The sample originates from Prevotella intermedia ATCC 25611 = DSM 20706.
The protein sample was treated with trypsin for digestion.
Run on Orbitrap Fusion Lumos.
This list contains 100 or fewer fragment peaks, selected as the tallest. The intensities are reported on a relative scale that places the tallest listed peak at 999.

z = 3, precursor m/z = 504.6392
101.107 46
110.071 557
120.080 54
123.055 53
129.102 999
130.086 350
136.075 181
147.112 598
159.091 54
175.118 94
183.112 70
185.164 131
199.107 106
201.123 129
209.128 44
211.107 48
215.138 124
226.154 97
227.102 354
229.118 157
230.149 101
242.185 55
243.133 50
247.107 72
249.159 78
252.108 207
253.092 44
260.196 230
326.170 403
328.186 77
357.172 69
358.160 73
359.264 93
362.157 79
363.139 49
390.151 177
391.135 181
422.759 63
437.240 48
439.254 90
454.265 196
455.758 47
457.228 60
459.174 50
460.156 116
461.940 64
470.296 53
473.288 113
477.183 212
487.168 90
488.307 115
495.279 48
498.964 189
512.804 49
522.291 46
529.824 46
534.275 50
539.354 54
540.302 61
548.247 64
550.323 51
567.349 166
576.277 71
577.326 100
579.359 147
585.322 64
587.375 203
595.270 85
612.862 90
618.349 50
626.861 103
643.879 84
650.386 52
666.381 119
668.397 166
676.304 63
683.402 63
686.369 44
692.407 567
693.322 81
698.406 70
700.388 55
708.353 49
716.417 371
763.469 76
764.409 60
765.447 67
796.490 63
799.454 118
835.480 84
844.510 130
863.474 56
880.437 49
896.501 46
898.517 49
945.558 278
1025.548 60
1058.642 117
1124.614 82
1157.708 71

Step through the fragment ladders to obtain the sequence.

With a charge of 3+, the precursor at m/z 504.6392 amounts to 1510.896 Da as a neutral molecule.

y ions in order from the C-terminus, measured from water plus a proton (19.018):
y1 147.112: +128.094 = K
y2 260.196: +113.084 = L/I
y3 359.264: +99.068 = V
y4 488.307: +129.043 = E
y5 587.375: +99.068 = V
y6 716.417: +129.042 = E
y7 844.510: +128.093 = K
y8 945.558: +101.048 = T
y9 1058.642: +113.084 = L/I
y10 1157.708: +99.066 = V
From the final y ion to the whole peptide (MH+): 354.20 = an open gap

Starting from a proton (1.007), the b series reads from the N-terminus:
b2 226.154: +225.147 = a gap that could be K + P
b4 454.265: +228.111 = a gap that could be D + L/I, or E + V, or M + P
b5 567.349: +113.084 = L/I
b6 668.397: +101.048 = T
b7 796.490: +128.093 = K

b 226.154 plus y 1157.708 differs from the neutral mass plus two protons by 129.05 = E

Together the steps give [225.147]EVLTKEVEVLK, with each open stretch written as its mass. I and L are not distinguished.

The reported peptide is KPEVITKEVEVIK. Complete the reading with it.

Gap 225.147 -> KP (225.148)
Its calculated mass is 1510.897 Da, and the precursor gives 1510.896.

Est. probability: 99%
Identified fragments: y1-H2O = 129.10 | y1 = 147.11 | y12++ = 692.41 | internal PEV = 326.17 | y6 = 716.42 | internal PE = 227.10 | y1-NH3 = 130.09 | y8 = 945.56 | y2 = 260.20 | y5 = 587.38 | b4 = 454.27 | precursor-NH3+++ = 498.96 | b6 = 668.40 | b5 = 567.35 | internal EV = 229.12 | y10++ = 579.36 | y7 = 844.51 | internal EV-CO = 201.12 | internal IT = 215.14 | y9 = 1058.64 | y4 = 488.31 | y8++ = 473.29 | internal PE-CO = 199.11 | b11++ = 626.86 | internal TK = 230.15 | b10++ = 577.33 | b2 = 226.15 | y3 = 359.26 | internal PEVI = 439.25 | y11++ = 643.88 | internal VEV = 328.19 | internal EVE = 358.16 | y10 = 1157.71 | y6-H2O = 698.41 | y12+++ = 461.94 | b12++ = 683.40 | b7 = 796.49 | y7++ = 422.76 | internal PEVIT = 540.30 | internal EVEV = 457.23 | y2-H2O = 242.19 | a5 = 539.35 | y4-H2O = 470.30 | b6-H2O = 650.39 | b5-NH3 = 550.32 | b11-NH3++ = 618.35 | b9++ = 512.80 | b4-NH3 = 437.24 | internal EV-H2O = 211.11 | a1 = 101.11 | y9++ = 529.82 | b2-NH3 = 209.13